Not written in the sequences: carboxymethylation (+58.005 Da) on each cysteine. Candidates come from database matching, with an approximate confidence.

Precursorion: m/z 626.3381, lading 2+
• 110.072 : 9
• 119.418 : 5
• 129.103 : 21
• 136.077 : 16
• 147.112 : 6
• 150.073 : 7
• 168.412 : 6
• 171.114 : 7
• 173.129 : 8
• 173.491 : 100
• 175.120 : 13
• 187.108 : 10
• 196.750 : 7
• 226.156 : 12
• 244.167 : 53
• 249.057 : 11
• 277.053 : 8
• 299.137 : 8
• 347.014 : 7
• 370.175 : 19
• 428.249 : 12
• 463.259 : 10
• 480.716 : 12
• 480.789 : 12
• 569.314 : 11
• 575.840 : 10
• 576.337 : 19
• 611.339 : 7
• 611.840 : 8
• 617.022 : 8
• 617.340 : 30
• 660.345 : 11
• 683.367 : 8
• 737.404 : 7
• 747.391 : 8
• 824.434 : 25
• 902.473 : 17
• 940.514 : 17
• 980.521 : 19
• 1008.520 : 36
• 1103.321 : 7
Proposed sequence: [Formyl]-RLPSSPASPSPK
Probability correct: 0.15
Alternatives: RLPS[Formyl]SPASPSPK (prob. 0.10); RLPSS[Formyl]PASPSPK (prob. 0.10); another sequence or form (prob. 0.65)
Peak annotations (best match):
244.167	y2
1008.520	b10
617.340	parent-18^2
824.434	b8
129.103	y1-18
980.521	a10
226.156	y2-18
428.249	y4
569.314	b5
683.367	y7
737.404	b7
147.112	y1

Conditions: Organism(s): Homo sapiens. The sample: material: immortalized podocytes, streptavidin pulldown; treatment: BioID bait Rac1; genotype: wild type. The digestion used trypsin. The instrument used was Orbitrap Fusion.